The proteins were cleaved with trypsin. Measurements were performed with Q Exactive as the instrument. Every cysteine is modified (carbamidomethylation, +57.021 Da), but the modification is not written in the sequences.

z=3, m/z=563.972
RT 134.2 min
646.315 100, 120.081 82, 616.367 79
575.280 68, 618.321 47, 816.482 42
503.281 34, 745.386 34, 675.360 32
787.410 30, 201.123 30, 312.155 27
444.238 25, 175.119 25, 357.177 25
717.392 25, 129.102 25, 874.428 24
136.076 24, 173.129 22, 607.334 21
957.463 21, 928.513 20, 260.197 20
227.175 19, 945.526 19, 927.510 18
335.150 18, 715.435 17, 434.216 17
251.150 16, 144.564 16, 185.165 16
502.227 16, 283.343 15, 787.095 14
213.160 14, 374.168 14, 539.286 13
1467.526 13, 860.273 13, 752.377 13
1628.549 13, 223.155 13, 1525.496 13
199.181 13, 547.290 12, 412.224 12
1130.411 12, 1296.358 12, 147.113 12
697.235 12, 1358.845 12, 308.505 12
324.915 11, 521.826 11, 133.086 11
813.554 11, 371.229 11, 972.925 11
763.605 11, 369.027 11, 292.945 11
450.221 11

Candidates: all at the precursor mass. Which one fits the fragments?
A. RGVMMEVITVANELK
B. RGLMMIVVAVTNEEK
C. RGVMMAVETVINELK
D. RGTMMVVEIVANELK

The answer is C.

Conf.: secure, 99%
Identified fragments: 147.113 (y1+) | 260.197 (y2+) | 503.281 (y4+) | 616.367 (y5+) | 715.435 (y6+) | 816.482 (y7+) | 945.526 (y8+) | 444.238 (b4+) | 575.280 (b5+) | 646.315 (b6+) | 745.386 (b7+) | 874.428 (b8+) | 129.102 (y1-H2O+) | 371.229 (y3-H2O+) | 927.510 (y8-H2O+) | 957.463 (b9-H2O+) | 618.321 (a6+) | 717.392 (a7+) | 357.177 (int. INE) | 928.513 (y8-H2O+ isotope)